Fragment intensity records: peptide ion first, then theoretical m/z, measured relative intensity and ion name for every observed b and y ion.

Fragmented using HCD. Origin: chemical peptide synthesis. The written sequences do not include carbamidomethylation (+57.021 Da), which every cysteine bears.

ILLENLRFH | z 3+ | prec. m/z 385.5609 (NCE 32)
156.077	36	y1+
227.175	21	b2+
286.669	3	y4++
303.145	11	y2+
343.690	7	y5++
408.212	10	y6++
459.246	13	y3+
464.754	17	y7++
521.296	5	y8++
572.330	18	y4+
686.373	75	y5+
815.416	100	y6+
928.500	16	y7+

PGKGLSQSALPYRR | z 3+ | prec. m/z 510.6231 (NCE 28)
155.081	7	b2+
175.119	7	y1+
283.176	11	b3+
296.172	6	y4++
340.198	3	b4+
388.232	1	y6++
413.725	1	b9++
431.748	2	y7++
453.282	3	b5+
470.267	1	b10++
495.778	3	y8++
539.294	20	y9++
540.314	2	b6+
591.336	9	y4+
595.836	14	y10++
624.346	100	y11++
678.375	3	b13++
688.394	26	y12++
716.905	72	y13++
826.442	2	b9+
939.526	2	b10+

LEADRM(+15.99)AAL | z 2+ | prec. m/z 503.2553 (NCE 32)
132.102	20	y1+
203.139	15	y2+
243.134	56	b2+
314.171	2	b3+
366.671	11	b6++
402.189	13	b7++
437.708	2	b8++
577.313	8	y5+
585.299	4	b5+
692.340	11	y6+
732.334	5	b6+
763.377	100	y7+
803.372	21	b7+
874.409	24	b8+
892.419	39	y8+

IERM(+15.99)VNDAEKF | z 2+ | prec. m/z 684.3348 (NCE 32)
166.086	5	y1+
243.134	5	b2+
294.181	71	y2+
399.235	5	b3+
423.224	6	y3+
437.708	25	b7++
494.261	13	y4+
546.270	5	b4+
563.271	4	y9++
601.795	5	b10++
609.288	5	y5+
645.339	8	b5+
759.382	8	b6+
874.409	52	b7+
945.446	41	b8+
1074.488	100	b9+

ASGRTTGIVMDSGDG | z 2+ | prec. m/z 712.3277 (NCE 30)
159.076	2	b2+
191.066	22	y2+
248.088	11	y3+
335.120	23	y4+
372.199	4	b4+
372.704	6	b8++
422.238	10	b9++
450.147	16	y5+
473.247	3	b5+
487.758	3	b10++
545.271	8	b11++
574.294	7	b6+
581.187	18	y6+
588.788	3	b12++
631.316	9	b7+
674.812	1	b14++
680.256	8	y7+
744.400	80	b8+
843.468	100	b9+
974.509	48	b10+
1089.536	37	b11+
1176.568	9	b12+
1233.589	7	b13+
1265.579	2	y13+

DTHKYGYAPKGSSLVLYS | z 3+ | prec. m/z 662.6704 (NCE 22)
106.050	3	y1+
269.113	39	y2+
354.141	1	b3+
382.197	4	y3+
482.236	2	b4+
645.299	3	b5+
653.315	1	b12++
753.373	9	b14++
802.907	61	b15++
859.449	100	b16++
865.384	1	b7+
936.421	4	b8+
940.981	3	b17++

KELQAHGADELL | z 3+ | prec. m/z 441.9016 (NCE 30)
132.102	68	y1+
245.186	5	y2+
258.145	2	b2+
354.195	5	b6++
371.229	3	b3+
382.706	6	b7++
418.225	8	b8++
475.738	69	b9++
499.287	1	b4+
540.259	100	b10++
570.325	3	b5+
596.801	11	b11++
707.383	6	b6+
764.405	1	b7+
835.442	2	b8+
950.469	3	b9+
1079.512	10	b10+

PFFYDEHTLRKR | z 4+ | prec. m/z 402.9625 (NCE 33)
175.119	39	y1+
245.128	22	b2+
270.840	12	y6+++
286.703	5	y4++
303.214	7	y2+
313.854	1	y7+++
337.227	28	y5++
392.197	9	b3+
405.756	40	y6++
406.551	2	y9+++
455.574	2	y10+++
459.315	1	y3+
470.278	63	y7++
527.791	54	y8++
572.399	2	y4+
609.323	100	y9++
670.287	3	b5+
673.447	4	y5+
682.857	40	y10++

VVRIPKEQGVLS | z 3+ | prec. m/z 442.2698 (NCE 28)
106.050	100	y1+
199.144	14	b2+
219.134	53	y2+
347.242	3	b6++
355.245	27	b3+
411.763	8	b7++
468.329	53	b4+
475.793	13	b8++
504.303	39	b9++
553.838	69	b10++
563.833	2	y10++
565.382	7	b5+
610.380	26	b11++
613.367	3	y11++
693.477	11	b6+
822.520	7	b7+
950.578	3	b8+
1007.600	3	b9+

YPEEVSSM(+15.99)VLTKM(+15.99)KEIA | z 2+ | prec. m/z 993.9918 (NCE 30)
261.123	43	b2+
390.166	43	b3+
460.277	33	y4+
519.209	77	b4+
607.312	23	y5+
618.277	63	b5+
735.407	30	y6+
764.357	20	b13++
828.405	57	b14++
836.455	53	y7+
892.926	100	b15++
912.460	47	y16++
949.468	100	b16++
1038.445	23	b9+
1048.607	17	y9+
1369.707	37	y12+

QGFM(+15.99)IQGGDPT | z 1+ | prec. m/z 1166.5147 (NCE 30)
217.118	66	y2+
333.156	34	b3+
480.191	100	b4+
574.247	34	y6+
593.275	69	b5+
687.331	14	y7+
721.334	21	b6+
834.366	14	y8+
950.404	34	b9+

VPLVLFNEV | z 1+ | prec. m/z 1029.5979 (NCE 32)
197.128	14	b2+
247.129	2	y2+
310.213	100	b3+
361.172	6	y3+
409.281	51	b4+
508.240	2	y4+
522.365	29	b5+
621.324	4	y5+
669.433	10	b6+
720.393	2	y6+
783.476	7	b7+
912.519	9	b8+
930.529	4	y8+

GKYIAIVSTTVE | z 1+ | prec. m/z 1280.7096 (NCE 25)
186.124	2	b2+
349.187	2	b3+
462.271	7	b4+
533.308	23	b5+
635.325	2	y6+
646.392	65	b6+
745.461	100	b7+
748.409	5	y7+
832.493	37	b8+
933.540	34	b9+
1034.588	49	b10+
1133.656	58	b11+